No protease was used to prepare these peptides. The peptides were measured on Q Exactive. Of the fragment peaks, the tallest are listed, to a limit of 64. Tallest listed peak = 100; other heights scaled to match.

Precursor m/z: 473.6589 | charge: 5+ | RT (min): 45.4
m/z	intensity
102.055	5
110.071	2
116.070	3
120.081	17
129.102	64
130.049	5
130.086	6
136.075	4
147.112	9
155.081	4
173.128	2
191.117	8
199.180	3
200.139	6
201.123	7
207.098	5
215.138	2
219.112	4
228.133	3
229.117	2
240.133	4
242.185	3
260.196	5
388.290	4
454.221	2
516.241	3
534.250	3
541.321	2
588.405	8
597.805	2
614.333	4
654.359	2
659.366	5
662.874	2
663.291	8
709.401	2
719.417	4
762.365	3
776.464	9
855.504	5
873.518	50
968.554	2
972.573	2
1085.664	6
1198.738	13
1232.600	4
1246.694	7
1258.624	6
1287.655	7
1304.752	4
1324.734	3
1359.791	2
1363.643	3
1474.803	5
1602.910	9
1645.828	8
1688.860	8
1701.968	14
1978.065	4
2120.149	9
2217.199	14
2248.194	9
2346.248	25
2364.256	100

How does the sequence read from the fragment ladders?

The precursor at m/z 473.6589 with charge 5+ has a neutral mass of 2363.258 Da.

Stepping through the y ions from the C-terminus, beginning from water plus a proton (19.018):
y1 147.112: +128.094 = K
y2 260.196: +113.084 = L/I
y3 388.290: +128.094 = K
y5 588.405: +200.115 = a gap, perhaps L/I + S, or T + V
y7 776.464: +188.059 = a gap, perhaps G + M
y8 873.518: +97.054 = P
y? 1246.694: +373.176 = a gap, not read here
y? 1359.791: +113.097 = L/I
y? 1474.803: +115.012 = D
y? 1602.910: +128.107 = K
y? 1701.968: +99.058 = V
y? 1978.065: +276.097 = a gap, perhaps E + F, or E + M(+15.99)
Gap from the last y ion to MH+: 386.20 = a gap, not read here

b series, read from the N-terminus, starting from a proton (1.007):
b1 130.049: +129.042 = perhaps E
b? 534.250: +404.201 = a gap, not read here
b? 663.291: +129.041 = E
b? 762.365: +99.074 = V
b? 1232.600: +470.235 = a gap, not read here
b? 1363.643: +131.043 = M
b? 1645.828: +282.185 = a gap, not read here

b 130.049 plus y 1978.065 differs from the neutral mass plus two protons by 257.16 = a gap, perhaps R + T
b 534.250 plus y 1978.065 differs from the neutral mass plus two protons by 147.04 = F
b 1232.600 plus y 1246.694 differs from the neutral mass plus two protons by 114.02 = N
b 1363.643 plus y 873.518 differs from the neutral mass plus two protons by 128.11 = K
b 1645.828 plus y 776.464 differs from the neutral mass plus two protons by 57.02 = G
b 1645.828 plus y 588.405 differs from the neutral mass plus two protons by 131.04 = M

What the steps support is [129.042][257.16]FEVKDLNMKPGM[200.115]KLK; they leave the rest open. Any L could be I.

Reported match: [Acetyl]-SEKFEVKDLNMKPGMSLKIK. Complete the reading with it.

129.042 Da is [Acetyl]-S, whose residues add up to 129.043.
257.16 Da is EK, whose residues add up to 257.138.
200.115 Da is SL, whose residues add up to 200.116.
The whole peptide comes to 2363.259 Da, against 2363.258 measured.

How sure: 99%
Fragment annotation: 102.055 [a1] | 120.081 [imm F] | 129.102 [y1-H2O] | 130.049 [b1] | 130.086 [y1-NH3] | 147.112 [y1] | 242.185 [y2-H2O] | 260.196 [y2] | 388.290 [y3] | 516.241 [b4-H2O] | 534.250 [b4] | 588.405 [y5] | 614.333 [PGMSLK internal] | 663.291 [b5] | 762.365 [b6] | 776.464 [y7] | 855.504 [y8-H2O] | 873.518 [y8] | 1232.600 [b10] | 1246.694 [y11] | 1359.791 [y12] | 1363.643 [b11] | 1474.803 [y13] | 1602.910 [y14] | 1645.828 [b14] | 1701.968 [y15] | 1978.065 [y17] | 2217.199 [y19-H2O] | 2364.256 [p]